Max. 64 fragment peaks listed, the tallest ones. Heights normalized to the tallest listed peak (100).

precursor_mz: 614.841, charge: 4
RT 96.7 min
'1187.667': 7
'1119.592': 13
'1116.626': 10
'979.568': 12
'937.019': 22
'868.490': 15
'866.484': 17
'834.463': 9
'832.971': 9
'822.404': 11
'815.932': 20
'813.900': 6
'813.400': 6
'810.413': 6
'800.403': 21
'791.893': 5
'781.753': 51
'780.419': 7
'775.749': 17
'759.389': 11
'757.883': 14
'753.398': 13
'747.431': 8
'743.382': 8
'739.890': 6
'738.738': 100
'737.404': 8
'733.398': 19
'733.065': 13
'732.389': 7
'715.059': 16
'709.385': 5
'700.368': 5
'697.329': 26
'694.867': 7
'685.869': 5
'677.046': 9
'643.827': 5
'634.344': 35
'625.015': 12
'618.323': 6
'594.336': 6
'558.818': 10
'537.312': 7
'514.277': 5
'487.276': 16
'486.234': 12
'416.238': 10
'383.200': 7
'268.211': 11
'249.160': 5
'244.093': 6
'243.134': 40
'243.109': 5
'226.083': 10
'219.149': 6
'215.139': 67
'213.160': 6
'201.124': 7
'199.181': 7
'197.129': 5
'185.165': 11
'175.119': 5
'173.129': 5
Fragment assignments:
268.211	y2 +LK(+8.01)
753.398	y6
866.484	y7 +I
979.568	y8 +L
1116.626	y9 +H
558.818	y9++
1187.667	y10 +A
594.336	y10++
832.971	y14++
868.490	y15++ +A
937.019	y16++ +H
625.015	y16+++
677.046	y18+++ +GV
715.059	y19+++ +N
738.738	y20+++ +A
781.753	y21+++ +E
243.134	b2 +LE
215.139	a2
243.109	int(NQ)
Peptide: LEANGVHAVQHLAHLINNQELK(+8.01) 0.99
Formula: C101[13C]6H174N32[15N]2O32; Theoretical neutral mass: 2455.3175 Da; Share of listed intensity explained: 50%; Bond coverage: 13 of 21; Protein match: Mini-chromosome maintenance complex-binding protein (CG3430, Q9VM60); Protein positions: 430-451; Taxon: Drosophila melanogaster; Residues the ladder does not order: G5-V6, V9-L12, N17-E20, L21-K22

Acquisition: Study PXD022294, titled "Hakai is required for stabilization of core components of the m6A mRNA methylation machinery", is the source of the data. The sample was taken from Drosophila melanogaster. Recorded for this sample: strain: S2R+; material: cells; silac mix: Hakai knockdown (heavy) vs lacZ control knockdown (light), forward. Digestion of the proteins employed trypsin. Instrument: Q Exactive Plus; fragmentation: HCD.